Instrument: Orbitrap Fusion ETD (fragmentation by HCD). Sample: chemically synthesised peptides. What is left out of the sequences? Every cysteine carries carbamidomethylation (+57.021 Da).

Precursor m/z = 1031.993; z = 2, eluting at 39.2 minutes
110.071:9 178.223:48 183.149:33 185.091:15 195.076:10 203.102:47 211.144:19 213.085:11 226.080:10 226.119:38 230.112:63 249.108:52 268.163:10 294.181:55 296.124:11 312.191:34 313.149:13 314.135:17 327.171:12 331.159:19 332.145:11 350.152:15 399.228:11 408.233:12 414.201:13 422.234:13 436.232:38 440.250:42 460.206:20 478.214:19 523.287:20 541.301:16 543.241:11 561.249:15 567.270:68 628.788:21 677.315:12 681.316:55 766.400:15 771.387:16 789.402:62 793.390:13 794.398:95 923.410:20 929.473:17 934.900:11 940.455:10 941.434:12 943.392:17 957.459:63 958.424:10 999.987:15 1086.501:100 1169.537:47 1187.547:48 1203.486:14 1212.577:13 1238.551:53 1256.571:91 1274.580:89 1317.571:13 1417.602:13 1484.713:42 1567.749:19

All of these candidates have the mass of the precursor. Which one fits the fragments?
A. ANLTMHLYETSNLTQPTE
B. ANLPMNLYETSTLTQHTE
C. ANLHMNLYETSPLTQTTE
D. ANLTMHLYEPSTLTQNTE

ANLHMNLYETSPLTQTTE, labeled C. Count of matched b and y ions: 1 for A, 1 for B, 14 for C and 1 for D.

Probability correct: 0.99
Marked peaks: y(2) 249.108, y(3) 350.152, y(4) 478.214, y(7) 789.402, b(4) 436.232, b(5) 567.270, b(6) 681.316, b(7) 794.398, b(8) 957.459, b(9) 1086.501, b(10) 1187.547, b(11) 1274.580, b(13) 1484.713, b(14)^2+ 793.390, y(3)-H2O 332.145, y(4)-H2O 460.206, y(5)-H2O 561.249, y(7)-H2O 771.387, b(10)-H2O 1169.537, b(11)-H2O 1256.571, b(11)-H2O^2+ 628.788, b(12)-H2O^2+ 677.315, b(14)-H2O 1567.749, a(4) 408.233, a(7) 766.400, a(8) 929.473, PL-CO internal 183.149, SP internal 185.091, TT internal 203.102, PL internal 211.144, TQ internal 230.112, PLT-H2O internal 294.181, PLT internal 312.191, TQT-H2O internal 313.149, TQT internal 331.159, TSPL internal 399.228, PLTQ internal 440.250, PLTQT internal 541.301, imm(H) 110.071